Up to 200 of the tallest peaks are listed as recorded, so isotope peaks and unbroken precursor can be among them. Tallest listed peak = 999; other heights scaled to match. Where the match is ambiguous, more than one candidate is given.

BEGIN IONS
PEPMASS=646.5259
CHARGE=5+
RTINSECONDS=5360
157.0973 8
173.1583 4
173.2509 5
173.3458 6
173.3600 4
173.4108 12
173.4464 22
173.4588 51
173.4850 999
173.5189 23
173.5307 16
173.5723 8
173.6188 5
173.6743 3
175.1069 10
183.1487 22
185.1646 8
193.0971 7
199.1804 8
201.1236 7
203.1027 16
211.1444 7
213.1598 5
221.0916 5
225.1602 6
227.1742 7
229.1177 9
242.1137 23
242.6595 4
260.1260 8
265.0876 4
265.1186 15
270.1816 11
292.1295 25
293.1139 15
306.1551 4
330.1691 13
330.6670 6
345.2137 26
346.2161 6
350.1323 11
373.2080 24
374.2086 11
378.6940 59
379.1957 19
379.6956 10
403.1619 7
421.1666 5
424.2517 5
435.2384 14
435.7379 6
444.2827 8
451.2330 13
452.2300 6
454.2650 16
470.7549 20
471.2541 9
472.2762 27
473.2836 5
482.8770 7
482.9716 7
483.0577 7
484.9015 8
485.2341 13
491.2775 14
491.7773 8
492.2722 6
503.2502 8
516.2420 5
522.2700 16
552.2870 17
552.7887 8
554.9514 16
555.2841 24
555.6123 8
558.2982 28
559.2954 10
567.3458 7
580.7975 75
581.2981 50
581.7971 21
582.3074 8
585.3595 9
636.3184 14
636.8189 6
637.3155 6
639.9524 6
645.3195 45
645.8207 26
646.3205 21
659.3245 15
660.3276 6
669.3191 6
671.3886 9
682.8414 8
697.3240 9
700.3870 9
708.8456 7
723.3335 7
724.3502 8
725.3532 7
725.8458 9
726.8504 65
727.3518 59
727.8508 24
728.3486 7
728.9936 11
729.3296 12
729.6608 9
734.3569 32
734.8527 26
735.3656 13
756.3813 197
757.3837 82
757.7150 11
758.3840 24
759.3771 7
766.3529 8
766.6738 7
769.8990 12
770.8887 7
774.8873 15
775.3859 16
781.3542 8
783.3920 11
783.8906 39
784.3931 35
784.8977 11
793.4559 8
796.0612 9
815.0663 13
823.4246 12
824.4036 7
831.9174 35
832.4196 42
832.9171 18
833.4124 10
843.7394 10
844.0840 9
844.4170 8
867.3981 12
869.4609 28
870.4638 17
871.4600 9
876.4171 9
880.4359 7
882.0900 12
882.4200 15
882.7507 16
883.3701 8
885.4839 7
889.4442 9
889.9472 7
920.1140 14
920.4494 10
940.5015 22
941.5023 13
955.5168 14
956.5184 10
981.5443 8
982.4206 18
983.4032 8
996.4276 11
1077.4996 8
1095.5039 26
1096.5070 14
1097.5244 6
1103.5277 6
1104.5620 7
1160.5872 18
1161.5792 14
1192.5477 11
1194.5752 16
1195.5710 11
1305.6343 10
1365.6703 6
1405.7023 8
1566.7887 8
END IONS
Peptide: TTGIVLDSGDGVTHNVPIYEGYALPHAIM(diox)R
Certainty: good
Not ruled out: -
Modified residues: dioxidation on M29 | Chemical formula: C142H222N38O46S | Monoisotopic mass: 3227.5921 Da | Precursor error: +0.3 ppm | Intensity explained: 45% | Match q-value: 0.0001 | Neutral mass: 3227.593 Da | Residues whose order the peaks leave open: S8-N15, Y19-E20, I28-R30
Fragment annotation:
mz,ion
451.2330,y3
522.2700,y4
659.3245,y5
330.1691,y5 2+
756.3813,y6
378.6940,y6 2+
869.4609,y7
435.2384,y7 2+
940.5015,y8
470.7549,y8 2+
552.2870,y9 2+
1160.5872,y10
580.7975,y10 2+
726.8504,y12 2+
484.9015,y12 3+
783.3920,y13 2+
831.9174,y14 2+
554.9514,y14 3+
843.7394,y23 3+
882.0900,y24 3+
203.1027,b2
260.1260,b3
373.2080,b4
472.2762,b5
585.3595,b6
700.3870,b7
734.3569,b15 2+
1566.7887,b16
783.8906,b16 2+
832.4196,b17 2+
636.3184,y11-H2O 2+
242.1137,b3-H2O
454.2650,b5-H2O
567.3458,b6-H2O
725.8458,b15-NH3 2+
774.8873,b16-H2O 2+
175.1069,a2
345.2137,a4
444.2827,a5
270.1816,int GIV
292.1295,int GYA
306.1551,int PHA
350.1323,int YEG
374.2086,int PIY
424.2517,int NVPI
503.2502,int PIYE
723.3335,int PIYEGY
346.2161,a4 iso1
379.1957,y6 2+ iso1
379.6956,y6 2+ iso2
435.7379,y7 2+ iso1
471.2541,y8 2+ iso1
473.2836,b5 iso1
485.2341,y12 3+ iso1
552.7887,y9 2+ iso1
555.2841,y14 3+ iso1
581.2981,y10 2+ iso1
581.7971,y10 2+ iso2
636.8189,y11-H2O 2+ iso1
637.3155,y11-H2O 2+ iso2
660.3276,y5 iso1
727.3518,y12 2+ iso1
727.8508,y12 2+ iso2
728.3486,y12 2+ iso3
734.8527,b15 2+ iso1
757.3837,y6 iso1
758.3840,y6 iso2
775.3859,b16-H2O 2+ iso1
784.3931,b16 2+ iso1
784.8977,b16 2+ iso2
832.9171,b17 2+ iso1
833.4124,b17 2+ iso2
870.4638,y7 iso1
871.4600,y7 iso2
882.4200,y24 3+ iso1
882.7507,y24 3+ iso2
941.5023,y8 iso1

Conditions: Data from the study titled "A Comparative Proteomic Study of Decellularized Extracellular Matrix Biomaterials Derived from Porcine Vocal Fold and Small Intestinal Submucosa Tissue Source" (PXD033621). The sample was prepared from Sus scrofa. Enzyme used for proteolysis: trypsin. Spectrometer: Orbitrap Fusion.